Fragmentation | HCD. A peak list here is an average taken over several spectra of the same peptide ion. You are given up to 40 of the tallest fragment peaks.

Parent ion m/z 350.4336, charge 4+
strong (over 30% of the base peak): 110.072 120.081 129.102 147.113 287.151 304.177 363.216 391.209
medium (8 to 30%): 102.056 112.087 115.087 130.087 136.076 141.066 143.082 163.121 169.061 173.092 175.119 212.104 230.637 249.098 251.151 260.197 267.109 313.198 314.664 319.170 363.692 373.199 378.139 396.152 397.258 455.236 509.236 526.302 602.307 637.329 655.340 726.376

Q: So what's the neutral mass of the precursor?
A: That works out to 1397.705 Da: (m/z − 1.00728) × 4.

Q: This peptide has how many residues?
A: 12 residues.

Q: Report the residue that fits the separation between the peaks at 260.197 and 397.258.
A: A residue mass of 137.059, that of histidine (H), matches the observed gap of 137.061.

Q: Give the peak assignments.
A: 102.056 (E immonium) | 110.072 (H immonium) | 112.087 (R-NH3 immonium) | 115.087 (internal AA-CO) | 120.081 (F immonium) | 129.102 (y_1-H2O+) | 130.087 (y_1-NH3+) | 143.082 (internal AA) | 147.113 (y_1+) | 212.104 (internal PN) | 249.098 (internal EH-H2O) | 251.151 (internal HL) | 260.197 (y_2+) | 267.109 (internal EH) | 287.151 (b_2-NH3+) | 304.177 (b_2+) | 319.170 (y_5-H2O++) | 363.216 (a_3+) | 363.692 (y_6++) | 373.199 (b_3-H2O+) | 378.139 (internal EEH-H2O) | 391.209 (b_3+) | 396.152 (internal EEH) | 397.258 (y_3+) | 455.236 (internal RSPN) | 509.236 (internal EEHL) | 526.302 (y_4+) | 602.307 (b_5+) | 637.329 (y_5-H2O+) | 655.340 (y_5+) | 726.376 (y_6+)

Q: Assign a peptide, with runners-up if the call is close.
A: FRSPNAAEEHLK
Probability: 99%
Could also be: none